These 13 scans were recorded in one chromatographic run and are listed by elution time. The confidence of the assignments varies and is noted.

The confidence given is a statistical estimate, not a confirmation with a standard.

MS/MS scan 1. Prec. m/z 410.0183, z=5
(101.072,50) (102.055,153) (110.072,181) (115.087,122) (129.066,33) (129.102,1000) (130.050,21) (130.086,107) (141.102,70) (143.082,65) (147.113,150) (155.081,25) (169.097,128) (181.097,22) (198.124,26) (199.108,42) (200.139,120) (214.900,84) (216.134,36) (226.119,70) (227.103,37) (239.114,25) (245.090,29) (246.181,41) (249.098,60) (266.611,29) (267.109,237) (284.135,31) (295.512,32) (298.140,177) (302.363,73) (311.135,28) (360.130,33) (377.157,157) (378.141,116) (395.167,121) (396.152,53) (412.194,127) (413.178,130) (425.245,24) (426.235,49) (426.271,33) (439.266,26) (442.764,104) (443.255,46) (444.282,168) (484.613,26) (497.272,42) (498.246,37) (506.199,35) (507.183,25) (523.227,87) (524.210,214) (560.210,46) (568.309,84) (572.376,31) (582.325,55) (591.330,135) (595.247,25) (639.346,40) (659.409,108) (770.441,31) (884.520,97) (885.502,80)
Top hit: HEQ[Deamidated]QAAAKPAEPQSKPTVK
Certainty: leaning, 70%
Alternative assignments: HEQQ[Deamidated]AAAKPAEPQSKPTVK (doubtful, 25%)
Positional isomers that this scan does not fully resolve.
Neutral mass: 2045.055 Da
Peak assignments under the best match: y1-18 at 129.102 | b2 at 267.109 | b4 at 524.210 | imm(H) at 110.072 | PAE internal at 298.140 | y4 at 444.282 | imm(E) at 102.055 | y1 at 147.113 | y11^2 at 591.330 | b3-18 at 378.141 | y6 at 659.409 | y1-17 at 130.086 | y8^2 at 442.764 | y8 at 884.520 | b2-18 at 249.098 | y11-18^2 at 582.325 | b3 at 396.152 | imm(Q) at 101.072 | KPAE internal at 426.235 | y2 at 246.181 | PQSKPT internal at 639.346 | b4-18 at 506.199 | y4-18 at 426.271 | y8^3 at 295.512 | y7-17 at 770.441 | y5 at 572.376 | y14^3 at 484.613 | b5 at 595.247 | b4-17 at 507.183 | a2 at 239.114

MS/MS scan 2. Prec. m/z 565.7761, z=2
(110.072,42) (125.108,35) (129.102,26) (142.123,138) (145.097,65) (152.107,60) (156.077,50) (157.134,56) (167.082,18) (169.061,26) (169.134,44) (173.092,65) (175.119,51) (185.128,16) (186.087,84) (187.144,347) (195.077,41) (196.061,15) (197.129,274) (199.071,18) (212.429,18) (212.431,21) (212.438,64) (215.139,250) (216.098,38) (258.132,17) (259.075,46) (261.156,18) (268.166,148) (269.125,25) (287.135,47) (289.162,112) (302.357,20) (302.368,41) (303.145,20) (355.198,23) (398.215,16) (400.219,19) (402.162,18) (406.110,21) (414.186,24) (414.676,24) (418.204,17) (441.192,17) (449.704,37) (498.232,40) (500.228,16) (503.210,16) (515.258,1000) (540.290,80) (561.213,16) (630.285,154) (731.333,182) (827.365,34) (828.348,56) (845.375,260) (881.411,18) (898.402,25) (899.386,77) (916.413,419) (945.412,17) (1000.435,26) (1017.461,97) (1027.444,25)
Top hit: LTANTDPENR
Certainty: confident, 99%
PTMs: none
Mass error: +1.1 ppm
Share of listed intensity explained: 79%
Neutral mass: 1129.538 Da
Termini: one end was not made by the enzyme
Peak assignments: y4 at 515.258 | y8 at 916.413 | a2 at 187.144 | b2-18 at 197.129 | y7 at 845.375 | b2 at 215.139 | y6 at 731.333 | y5 at 630.285 | b3-18 at 268.166 | y2 at 289.162 | y9 at 1017.461 | AN internal at 186.087 | y8-17 at 899.386 | TA internal at 173.092 | TA-28 internal at 145.097 | y7-17 at 828.348 | y1 at 175.119 | TAN internal at 287.135 | y4-17 at 498.232 | NT internal at 216.098 | y8-18^2 at 449.704 | y7-18 at 827.365 | y9-17 at 1000.435 | TAN-18 internal at 269.125 | y8-18 at 898.402 | y7-18^2 at 414.186 | y7-17^2 at 414.676 | b4 at 400.219 | ANTD internal at 402.162 | y3 at 418.204 | y9-18^2 at 500.228

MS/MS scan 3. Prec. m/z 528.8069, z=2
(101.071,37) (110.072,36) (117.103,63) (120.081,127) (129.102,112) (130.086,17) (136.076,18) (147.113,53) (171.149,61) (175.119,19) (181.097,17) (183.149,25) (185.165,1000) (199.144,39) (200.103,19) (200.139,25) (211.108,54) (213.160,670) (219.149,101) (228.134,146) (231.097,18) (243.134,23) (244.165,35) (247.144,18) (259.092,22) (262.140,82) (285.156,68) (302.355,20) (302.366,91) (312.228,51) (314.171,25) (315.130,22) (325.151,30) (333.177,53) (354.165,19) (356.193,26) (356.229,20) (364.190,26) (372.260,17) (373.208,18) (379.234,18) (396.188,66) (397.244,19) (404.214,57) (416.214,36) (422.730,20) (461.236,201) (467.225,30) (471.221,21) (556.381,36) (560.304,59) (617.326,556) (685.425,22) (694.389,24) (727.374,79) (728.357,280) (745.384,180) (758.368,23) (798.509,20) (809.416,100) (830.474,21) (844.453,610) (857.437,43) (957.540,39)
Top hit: VIVQGVGAADK
Certainty: confident, 99%
PTMs: none
Mass error: +1.6 ppm
Share of listed intensity explained: 76%
Neutral mass: 1055.599 Da
Termini: one end was not made by the enzyme
Peak assignments: a2 at 185.165 | b2 at 213.160 | y9 at 844.453 | y7 at 617.326 | y8-17 at 728.357 | y5 at 461.236 | y8 at 745.384 | VQ internal at 228.134 | y1-18 at 129.102 | y2 at 262.140 | y8-18 at 727.374 | VQG internal at 285.156 | y6 at 560.304 | y4 at 404.214 | y3 at 333.177 | y1 at 147.113 | b3 at 312.228 | y10 at 957.540 | imm(Q) at 101.071 | y8-18^2 at 364.190 | VQ-28 internal at 200.139 | GAAD internal at 315.130 | y9^2 at 422.730 | GAA internal at 200.103 | y1-17 at 130.086

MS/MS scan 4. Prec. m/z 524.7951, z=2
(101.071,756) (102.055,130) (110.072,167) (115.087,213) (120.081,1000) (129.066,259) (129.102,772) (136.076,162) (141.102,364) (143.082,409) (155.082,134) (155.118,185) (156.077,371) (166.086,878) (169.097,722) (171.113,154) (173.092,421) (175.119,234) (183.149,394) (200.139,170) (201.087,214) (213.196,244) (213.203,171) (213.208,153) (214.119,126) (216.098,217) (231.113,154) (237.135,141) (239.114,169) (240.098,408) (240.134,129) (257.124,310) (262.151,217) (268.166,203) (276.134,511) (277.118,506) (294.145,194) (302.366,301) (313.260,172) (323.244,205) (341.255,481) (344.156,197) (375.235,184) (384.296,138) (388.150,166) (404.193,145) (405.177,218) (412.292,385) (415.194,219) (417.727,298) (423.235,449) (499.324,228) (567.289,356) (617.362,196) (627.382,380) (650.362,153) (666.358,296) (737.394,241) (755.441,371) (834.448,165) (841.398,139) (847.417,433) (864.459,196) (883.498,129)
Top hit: KIVASQQQF
Certainty: confident, 99%
PTMs: none
Mass error: +4.1 ppm
Share of listed intensity explained: 38%
Neutral mass: 1047.576 Da
Termini: one end was not made by the enzyme
Peak assignments: imm(F) at 120.081 | y1 at 166.086 | imm(Q) at 101.071 | y2-18 at 276.134 | y2-17 at 277.118 | b3 at 341.255 | b4 at 412.292 | b6 at 627.382 | b7 at 755.441 | b5 at 499.324 | ASQQ internal at 415.194 | y3-17 at 405.177 | b3-18 at 323.244 | SQQ internal at 344.156 | y2 at 294.145 | a3 at 313.260 | y3-18 at 404.193 | a4 at 384.296 | b8 at 883.498

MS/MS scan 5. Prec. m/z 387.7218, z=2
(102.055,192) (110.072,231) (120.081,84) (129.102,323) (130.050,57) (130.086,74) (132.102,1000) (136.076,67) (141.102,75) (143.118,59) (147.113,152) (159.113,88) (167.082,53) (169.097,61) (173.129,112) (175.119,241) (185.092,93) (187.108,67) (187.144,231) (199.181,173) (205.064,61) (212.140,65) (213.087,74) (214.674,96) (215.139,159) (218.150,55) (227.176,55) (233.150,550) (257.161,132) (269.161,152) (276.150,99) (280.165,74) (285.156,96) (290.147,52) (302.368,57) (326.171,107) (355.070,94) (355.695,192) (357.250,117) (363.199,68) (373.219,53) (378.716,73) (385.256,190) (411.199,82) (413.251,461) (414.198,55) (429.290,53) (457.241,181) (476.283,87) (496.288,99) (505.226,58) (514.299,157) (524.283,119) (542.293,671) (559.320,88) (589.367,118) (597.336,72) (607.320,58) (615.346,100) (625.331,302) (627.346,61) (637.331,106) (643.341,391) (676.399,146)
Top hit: KGGGIETL
Certainty: tentative, 40%
Neutral mass: 773.429 Da
Peak assignments: y1 at 132.102 | b6 at 542.293 | y2 at 233.150 | b5 at 413.251 | b7 at 643.341 | b7-18 at 625.331 | imm(E) at 102.055 | a5 at 385.256 | y2-18 at 215.139 | a6 at 514.299 | b6-18 at 524.283 | a7 at 615.346 | GGGI internal at 285.156 | prec-18^2 at 378.716 | b2-17 at 169.097

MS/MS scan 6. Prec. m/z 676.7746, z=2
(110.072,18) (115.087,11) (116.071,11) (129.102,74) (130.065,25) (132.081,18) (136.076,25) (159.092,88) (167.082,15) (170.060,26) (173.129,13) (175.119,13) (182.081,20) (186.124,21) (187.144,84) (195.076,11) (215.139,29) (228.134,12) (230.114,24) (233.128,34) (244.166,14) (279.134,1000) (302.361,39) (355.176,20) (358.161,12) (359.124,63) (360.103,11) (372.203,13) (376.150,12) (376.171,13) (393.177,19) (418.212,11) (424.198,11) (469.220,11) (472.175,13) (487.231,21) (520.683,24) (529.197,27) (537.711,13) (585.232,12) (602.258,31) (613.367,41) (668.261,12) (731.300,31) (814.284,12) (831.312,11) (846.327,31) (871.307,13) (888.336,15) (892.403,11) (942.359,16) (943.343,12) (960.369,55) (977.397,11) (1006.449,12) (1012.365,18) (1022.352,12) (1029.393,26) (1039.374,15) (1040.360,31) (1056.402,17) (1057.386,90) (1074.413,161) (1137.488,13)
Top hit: WGKDDEDNNPY
Certainty: confident, 99%
PTMs: none
Mass error: +2.2 ppm
Share of listed intensity explained: 68%
Neutral mass: 1351.535 Da
Termini: one end was not made by the enzyme
Peak assignments: y2 at 279.134 | b9 at 1074.413 | b9-17 at 1057.386 | imm(W) at 159.092 | b8 at 960.369 | b7 at 846.327 | b6 at 731.300 | b5 at 602.258 | b9-17^2 at 529.197 | imm(Y) at 136.076 | GK internal at 186.124 | b4 at 487.231 | y1 at 182.081 | b3-17 at 355.176 | y3 at 393.177 | b9-18 at 1056.402 | b8-18 at 942.359 | b3 at 372.203 | b8-17^2 at 472.175 | b9^2 at 537.711 | b5-17 at 585.232 | y3-17 at 376.150 | b8-17 at 943.343 | prec-17^2 at 668.261 | DDE internal at 360.103 | b4-18 at 469.220

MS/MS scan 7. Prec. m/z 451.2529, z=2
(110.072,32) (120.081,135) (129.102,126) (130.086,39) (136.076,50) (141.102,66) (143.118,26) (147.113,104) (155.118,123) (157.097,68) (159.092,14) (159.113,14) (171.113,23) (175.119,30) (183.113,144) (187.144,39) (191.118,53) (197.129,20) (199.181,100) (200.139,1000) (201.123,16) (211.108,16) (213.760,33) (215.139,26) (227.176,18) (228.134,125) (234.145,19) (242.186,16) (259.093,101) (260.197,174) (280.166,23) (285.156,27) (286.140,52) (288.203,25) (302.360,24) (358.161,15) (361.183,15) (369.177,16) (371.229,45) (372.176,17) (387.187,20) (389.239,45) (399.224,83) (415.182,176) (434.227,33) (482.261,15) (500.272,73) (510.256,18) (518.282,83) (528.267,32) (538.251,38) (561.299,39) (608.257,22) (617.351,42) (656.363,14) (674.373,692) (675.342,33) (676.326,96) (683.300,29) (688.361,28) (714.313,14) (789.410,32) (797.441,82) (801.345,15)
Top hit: NIGVEEIK
Certainty: confident, 99%
PTMs: none
Mass error: -0.4 ppm
Share of listed intensity explained: 67%
Neutral mass: 900.491 Da
Termini: one end was not made by the enzyme
Peak assignments: a2 at 200.139 | y6 at 674.373 | GVEE internal at 415.182 | y2 at 260.197 | y1-18 at 129.102 | b2 at 228.134 | y1 at 147.113 | EE internal at 259.093 | y4 at 518.282 | IGVE internal at 399.224 | y4-18 at 500.272 | GV internal at 157.097 | GVE internal at 286.140 | y3 at 389.239 | y3-18 at 371.229 | y5 at 617.351 | y1-17 at 130.086 | b3 at 285.156 | IG-28 internal at 143.118 | IG internal at 171.113 | EEI internal at 372.176 | y2-18 at 242.186 | b2-17 at 211.108 | VEE internal at 358.161 | y6-18 at 656.363

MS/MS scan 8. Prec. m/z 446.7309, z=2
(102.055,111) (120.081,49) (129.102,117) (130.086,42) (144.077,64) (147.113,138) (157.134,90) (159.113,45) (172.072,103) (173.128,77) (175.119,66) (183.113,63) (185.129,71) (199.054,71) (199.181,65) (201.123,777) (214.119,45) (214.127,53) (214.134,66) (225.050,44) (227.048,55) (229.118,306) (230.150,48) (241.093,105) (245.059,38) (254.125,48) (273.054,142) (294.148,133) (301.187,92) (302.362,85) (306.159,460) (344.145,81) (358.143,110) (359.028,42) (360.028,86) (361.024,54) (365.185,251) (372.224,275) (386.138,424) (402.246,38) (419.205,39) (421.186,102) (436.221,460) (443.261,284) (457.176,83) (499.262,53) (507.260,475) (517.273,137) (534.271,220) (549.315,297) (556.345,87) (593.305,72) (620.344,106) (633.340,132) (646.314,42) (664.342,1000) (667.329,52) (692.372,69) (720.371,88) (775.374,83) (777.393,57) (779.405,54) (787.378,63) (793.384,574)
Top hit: VEDINRF
Certainty: leaning, 80%
Neutral mass: 891.447 Da
Peak assignments: y5 at 664.342 | a2 at 201.123 | y6 at 793.384 | b2 at 229.118 | y4 at 549.315 | imm(E) at 102.055 | y6-18 at 775.374 | b3 at 344.145 | DINR internal at 499.262 | imm(F) at 120.081 | y3-17 at 419.205

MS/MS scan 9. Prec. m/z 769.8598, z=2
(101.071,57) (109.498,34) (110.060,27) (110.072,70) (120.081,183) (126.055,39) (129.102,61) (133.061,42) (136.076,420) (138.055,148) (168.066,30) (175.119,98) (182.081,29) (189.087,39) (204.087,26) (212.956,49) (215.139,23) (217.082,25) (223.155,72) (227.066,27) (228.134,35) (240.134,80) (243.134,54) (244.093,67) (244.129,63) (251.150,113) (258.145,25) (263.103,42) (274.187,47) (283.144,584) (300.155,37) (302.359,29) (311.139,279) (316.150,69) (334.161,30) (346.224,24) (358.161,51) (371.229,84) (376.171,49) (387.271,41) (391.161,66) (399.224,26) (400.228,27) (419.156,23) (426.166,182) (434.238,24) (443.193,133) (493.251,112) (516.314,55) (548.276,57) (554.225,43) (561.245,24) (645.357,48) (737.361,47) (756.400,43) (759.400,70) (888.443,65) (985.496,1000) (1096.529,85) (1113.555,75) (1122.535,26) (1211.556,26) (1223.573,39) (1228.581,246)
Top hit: YFDQPENEEIVR
Certainty: confident, 99%
PTMs: none
Mass error: +0.1 ppm
Share of listed intensity explained: 69%
Neutral mass: 1537.705 Da
Termini: one end was not made by the enzyme
Peak assignments: y8 at 985.496 | a2 at 283.144 | imm(Y) at 136.076 | b2 at 311.139 | y10 at 1228.581 | imm(F) at 120.081 | b3 at 426.166 | y8^2 at 493.251 | y1 at 175.119 | y9-17 at 1096.529 | y9 at 1113.555 | y6 at 759.400 | DQ internal at 244.093 | FDQ internal at 391.161 | y7 at 888.443 | y9-18^2 at 548.276 | imm(Q) at 101.071 | y4 at 516.314 | EI internal at 243.134 | y5 at 645.357 | y2 at 274.187 | b4 at 554.225 | FD internal at 263.103 | y3 at 387.271 | y10-17 at 1211.556 | EI-28 internal at 215.139

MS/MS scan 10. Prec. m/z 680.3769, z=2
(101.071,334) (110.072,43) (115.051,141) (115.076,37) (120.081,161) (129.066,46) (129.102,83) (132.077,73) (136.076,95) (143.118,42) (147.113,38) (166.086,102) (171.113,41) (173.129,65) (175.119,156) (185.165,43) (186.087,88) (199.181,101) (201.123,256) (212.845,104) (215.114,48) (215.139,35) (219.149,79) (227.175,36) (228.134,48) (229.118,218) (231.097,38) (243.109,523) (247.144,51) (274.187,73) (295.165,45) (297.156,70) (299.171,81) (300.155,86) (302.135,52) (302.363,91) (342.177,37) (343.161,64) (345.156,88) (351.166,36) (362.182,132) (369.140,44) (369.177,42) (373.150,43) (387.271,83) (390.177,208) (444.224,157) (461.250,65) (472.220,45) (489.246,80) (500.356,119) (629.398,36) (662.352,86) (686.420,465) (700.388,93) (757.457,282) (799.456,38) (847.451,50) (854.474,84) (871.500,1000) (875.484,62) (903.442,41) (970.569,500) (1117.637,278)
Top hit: GGQFVNAGEIIVR
Certainty: confident, 99%
PTMs: none
Mass error: +6.3 ppm
Share of listed intensity explained: 68%
Neutral mass: 1358.739 Da
Termini: one end was not made by the enzyme
Peak assignments: y8 at 871.500 | b3 at 243.109 | y9 at 970.569 | y6 at 686.420 | imm(Q) at 101.071 | y7 at 757.457 | y10 at 1117.637 | b4 at 390.177 | imm(F) at 120.081 | y1 at 175.119 | b2 at 115.051 | a4 at 362.182 | y4 at 500.356 | II-28 internal at 199.181 | GQ internal at 186.087 | GEI internal at 300.155 | y8-17 at 854.474 | y3 at 387.271 | b5 at 489.246 | FV-28 internal at 219.149 | y2 at 274.187 | a5 at 461.250 | FV internal at 247.144 | a3 at 215.114 | AG internal at 129.066 | b5-17 at 472.220 | b4-17 at 373.150 | VNAG internal at 342.177 | II internal at 227.175 | y5 at 629.398

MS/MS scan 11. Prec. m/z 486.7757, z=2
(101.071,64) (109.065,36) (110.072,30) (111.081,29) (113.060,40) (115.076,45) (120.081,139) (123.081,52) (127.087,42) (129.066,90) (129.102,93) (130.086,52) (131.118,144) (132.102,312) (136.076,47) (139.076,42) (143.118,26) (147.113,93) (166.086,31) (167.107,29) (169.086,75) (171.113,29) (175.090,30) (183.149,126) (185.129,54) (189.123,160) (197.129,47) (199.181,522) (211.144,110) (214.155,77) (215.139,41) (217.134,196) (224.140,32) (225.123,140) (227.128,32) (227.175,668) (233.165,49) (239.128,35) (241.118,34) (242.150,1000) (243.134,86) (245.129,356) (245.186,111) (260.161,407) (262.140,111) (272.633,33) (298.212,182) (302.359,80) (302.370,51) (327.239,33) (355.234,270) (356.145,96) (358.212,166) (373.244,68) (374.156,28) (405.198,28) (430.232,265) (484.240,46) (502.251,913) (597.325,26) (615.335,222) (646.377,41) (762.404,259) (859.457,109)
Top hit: LPFIPE[Methyl]DK
Certainty: fairly confident, 90%
PTMs: methylation on E6
Mass error: +4.2 ppm
Share of listed intensity explained: 32%
Neutral mass: 971.537 Da
Peak assignments: y4 at 502.251 | y7^2 at 430.232 | y6 at 762.404 | y5 at 615.335 | b3 at 358.212 | imm(F) at 120.081 | a2 at 183.149 | y2 at 262.140 | b2 at 211.144 | y7 at 859.457 | PE[Methyl]D internal at 356.145 | y1 at 147.113 | y1-18 at 129.102 | y1-17 at 130.086 | y4-18 at 484.240 | y3 at 405.198 | y5-18 at 597.325

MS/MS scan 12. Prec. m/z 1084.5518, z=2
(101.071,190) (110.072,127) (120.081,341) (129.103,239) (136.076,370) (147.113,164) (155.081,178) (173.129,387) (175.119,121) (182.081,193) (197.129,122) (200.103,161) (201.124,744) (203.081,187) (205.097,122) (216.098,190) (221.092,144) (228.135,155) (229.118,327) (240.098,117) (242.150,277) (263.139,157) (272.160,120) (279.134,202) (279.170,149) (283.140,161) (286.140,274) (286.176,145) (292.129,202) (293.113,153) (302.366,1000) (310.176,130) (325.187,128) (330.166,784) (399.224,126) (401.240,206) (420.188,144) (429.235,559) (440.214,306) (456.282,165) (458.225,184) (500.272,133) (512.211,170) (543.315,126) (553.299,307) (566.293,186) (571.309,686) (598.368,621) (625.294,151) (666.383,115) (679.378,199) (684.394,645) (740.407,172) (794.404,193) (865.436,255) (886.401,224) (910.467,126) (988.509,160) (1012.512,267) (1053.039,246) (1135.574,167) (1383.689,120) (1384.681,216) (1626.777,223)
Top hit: TVEVINQ[Deamidated]SNGLFADIQQYK
Certainty: tentative, 40%
Alternative assignments: TVEVINQSN[Deamidated]GLFADIQQYK (doubtful, 30%); TVEVIN[Deamidated]QSNGLFADIQQYK (doubtful, 25%)
Positional isomers that this scan does not fully resolve.
Neutral mass: 2167.089 Da
Peak assignments under the best match: b3 at 330.166 | b2 at 201.124 | b4 at 429.235 | a2 at 173.129 | imm(Y) at 136.076 | imm(F) at 120.081 | y8 at 1012.512 | y7 at 865.436 | y1-18 at 129.103 | y14 at 1626.777 | a4 at 401.240 | y5 at 679.378 | y6 at 794.404 | imm(Q) at 101.071 | y4 at 566.293 | y1 at 147.113 | QQY internal at 420.188 | y2 at 310.176 | y12 at 1383.689

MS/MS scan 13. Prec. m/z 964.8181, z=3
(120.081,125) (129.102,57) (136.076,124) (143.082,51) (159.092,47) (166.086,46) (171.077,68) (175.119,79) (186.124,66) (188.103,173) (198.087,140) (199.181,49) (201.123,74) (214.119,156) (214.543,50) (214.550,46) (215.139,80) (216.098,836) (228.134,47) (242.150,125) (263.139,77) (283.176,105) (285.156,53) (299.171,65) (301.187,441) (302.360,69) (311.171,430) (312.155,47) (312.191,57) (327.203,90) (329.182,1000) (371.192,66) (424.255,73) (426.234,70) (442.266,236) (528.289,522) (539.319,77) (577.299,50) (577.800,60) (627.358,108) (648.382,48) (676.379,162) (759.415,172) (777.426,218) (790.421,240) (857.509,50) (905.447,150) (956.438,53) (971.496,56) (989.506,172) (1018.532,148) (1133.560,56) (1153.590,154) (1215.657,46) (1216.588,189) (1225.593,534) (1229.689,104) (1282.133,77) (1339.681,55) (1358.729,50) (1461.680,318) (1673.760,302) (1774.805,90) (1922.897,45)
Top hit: NTLLPTINLHTPDPAC[Carbamidomethyl]DLDYVPNAAR as its M+1 isotope
Certainty: confident, 99%
PTMs: carbamidomethylation on C16
Share of listed intensity explained: 73%
Neutral mass: 2891.432 Da (M+1 peak)
Peak assignments: b3 at 329.182 | b2 at 216.098 | y22^2 at 1225.593 | y5 at 528.289 | a3 at 301.187 | b3-18 at 311.171 | y13 at 1461.680 | y15 at 1673.760 | y7 at 790.421 | b4 at 442.266 | y22-18^2 at 1216.588 | a2 at 188.103 | PTINLH internal at 676.379 | y8 at 905.447 | y9 at 1018.532 | b2-18 at 198.087 | imm(Y) at 136.076 | y6 at 627.358 | y16 at 1774.805 | TL internal at 215.139 | y1 at 175.119 | b5 at 539.319 | YV internal at 263.139 | y23^2 at 1282.133 | b4-18 at 424.255 | PTIN internal at 426.234 | LPT internal at 312.191 | y10 at 1133.560 | y17^2 at 956.438 | AA internal at 143.082 | b3-17 at 312.155 | IN internal at 228.134

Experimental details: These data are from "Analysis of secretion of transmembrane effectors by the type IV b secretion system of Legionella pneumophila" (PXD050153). Sampled organism(s): Legionella pneumophila. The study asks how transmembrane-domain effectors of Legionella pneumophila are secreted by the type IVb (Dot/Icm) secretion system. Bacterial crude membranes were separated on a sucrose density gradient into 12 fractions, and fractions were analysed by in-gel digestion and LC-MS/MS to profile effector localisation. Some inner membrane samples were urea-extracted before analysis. Peptides were generated by digestion with trypsin. Recorded with HCD fragmentation (instrument: Q Exactive).